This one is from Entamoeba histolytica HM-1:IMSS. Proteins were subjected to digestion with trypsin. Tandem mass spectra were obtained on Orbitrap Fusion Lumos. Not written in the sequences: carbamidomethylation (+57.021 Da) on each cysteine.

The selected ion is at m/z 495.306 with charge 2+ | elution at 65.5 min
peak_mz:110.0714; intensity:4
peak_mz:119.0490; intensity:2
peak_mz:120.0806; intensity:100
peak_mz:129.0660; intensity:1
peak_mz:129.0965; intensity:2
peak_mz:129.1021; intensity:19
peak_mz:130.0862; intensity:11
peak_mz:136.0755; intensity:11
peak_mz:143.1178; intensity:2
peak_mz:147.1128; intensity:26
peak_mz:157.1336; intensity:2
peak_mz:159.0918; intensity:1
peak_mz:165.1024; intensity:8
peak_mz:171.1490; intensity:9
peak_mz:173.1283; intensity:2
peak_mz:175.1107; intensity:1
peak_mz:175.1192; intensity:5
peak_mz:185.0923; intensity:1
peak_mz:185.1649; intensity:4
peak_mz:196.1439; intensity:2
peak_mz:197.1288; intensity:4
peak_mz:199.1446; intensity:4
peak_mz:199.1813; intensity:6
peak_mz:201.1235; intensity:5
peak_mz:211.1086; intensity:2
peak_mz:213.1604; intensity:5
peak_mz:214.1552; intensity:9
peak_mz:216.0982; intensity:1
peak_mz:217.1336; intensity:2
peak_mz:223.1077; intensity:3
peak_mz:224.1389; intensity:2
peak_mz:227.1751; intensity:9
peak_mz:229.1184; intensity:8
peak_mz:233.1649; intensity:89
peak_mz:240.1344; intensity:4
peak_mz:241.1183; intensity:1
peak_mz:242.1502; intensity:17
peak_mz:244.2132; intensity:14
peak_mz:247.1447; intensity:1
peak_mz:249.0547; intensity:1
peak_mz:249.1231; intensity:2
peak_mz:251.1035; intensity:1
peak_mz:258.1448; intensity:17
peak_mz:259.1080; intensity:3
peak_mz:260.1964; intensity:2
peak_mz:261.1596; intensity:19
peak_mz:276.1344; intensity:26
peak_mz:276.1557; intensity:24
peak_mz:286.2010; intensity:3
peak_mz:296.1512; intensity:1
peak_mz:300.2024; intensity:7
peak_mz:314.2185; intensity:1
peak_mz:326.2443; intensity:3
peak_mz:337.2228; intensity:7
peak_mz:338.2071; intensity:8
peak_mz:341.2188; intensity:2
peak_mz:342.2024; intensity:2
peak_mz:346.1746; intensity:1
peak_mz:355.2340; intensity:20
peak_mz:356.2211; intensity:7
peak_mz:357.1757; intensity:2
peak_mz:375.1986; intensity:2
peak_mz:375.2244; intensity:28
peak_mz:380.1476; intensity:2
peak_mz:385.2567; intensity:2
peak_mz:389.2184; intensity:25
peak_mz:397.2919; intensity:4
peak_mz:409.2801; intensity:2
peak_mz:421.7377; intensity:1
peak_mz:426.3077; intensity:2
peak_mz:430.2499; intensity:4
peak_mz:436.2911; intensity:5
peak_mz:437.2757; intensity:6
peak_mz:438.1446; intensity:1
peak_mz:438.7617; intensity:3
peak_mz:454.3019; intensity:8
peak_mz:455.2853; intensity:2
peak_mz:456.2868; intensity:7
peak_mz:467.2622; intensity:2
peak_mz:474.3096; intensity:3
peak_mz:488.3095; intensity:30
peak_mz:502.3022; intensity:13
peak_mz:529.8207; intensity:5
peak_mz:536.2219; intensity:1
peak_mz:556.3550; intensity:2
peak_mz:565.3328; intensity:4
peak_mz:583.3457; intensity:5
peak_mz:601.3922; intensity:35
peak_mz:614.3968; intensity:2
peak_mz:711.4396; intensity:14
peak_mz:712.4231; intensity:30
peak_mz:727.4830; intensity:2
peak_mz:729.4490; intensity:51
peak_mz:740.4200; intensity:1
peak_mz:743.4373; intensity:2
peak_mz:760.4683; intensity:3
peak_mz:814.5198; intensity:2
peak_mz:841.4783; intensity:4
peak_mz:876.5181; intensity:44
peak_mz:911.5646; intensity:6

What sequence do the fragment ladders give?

Given a precursor m/z of 495.306 and a charge of 2+, the neutral mass equals 988.597 Da.

The y ions, taken from the C-terminus, build up from water plus a proton (19.018):
y1 147.1128: +128.0950 = K
y2 276.1557: +129.0429 = E
y3 375.2244: +99.0687 = V
y4 488.3095: +113.0851 = L/I
y5 601.3922: +113.0827 = L/I
y6 729.4490: +128.0568 = Q
y7 876.5181: +147.0691 = F
Gap from the last y ion to MH+: 113.09 = L/I

Series: b; read from: N-terminus; start: a proton (1.007):
b2 261.1596: +260.1523 = possibly F + L/I
b3 389.2184: +128.0588 = Q
b4 502.3022: +113.0838 = L/I

Match: IFQILVEK, calculated mass 988.596 Da. Caveat: nothing in these steps tells L from I.

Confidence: 0.99
Labelled peaks: y1 147.11 | y2 276.16 | y3 375.22 | y4 488.31 | y5 601.39 | y6 729.45 | y7 876.52 | y7²⁺ 438.76 | b2 261.16 | b3 389.22 | b4 502.30 | y1-H2O 129.10 | y1-NH3 130.09 | y2-H2O 258.14 | y6-H2O 711.44 | y6-NH3 712.42 | y6-H2O²⁺ 356.22 | y7-NH3²⁺ 430.25 | a2 233.16 | a4 474.31 | int(LV-CO) 185.16 | int(IL-CO) 199.18 | int(VE-CO) 201.12 | int(VE-H2O) 211.11 | int(LV) 213.16 | int(QI-CO) 214.16 | int(IL) 227.18 | int(VE) 229.12 | int(QI) 242.15 | int(FQ) 276.13 | int(ILV) 326.24 | int(LVE) 342.20 | int(QIL) 355.23 | int(QILV) 454.30 | int(ILVE) 455.29 | Imm-F 120.08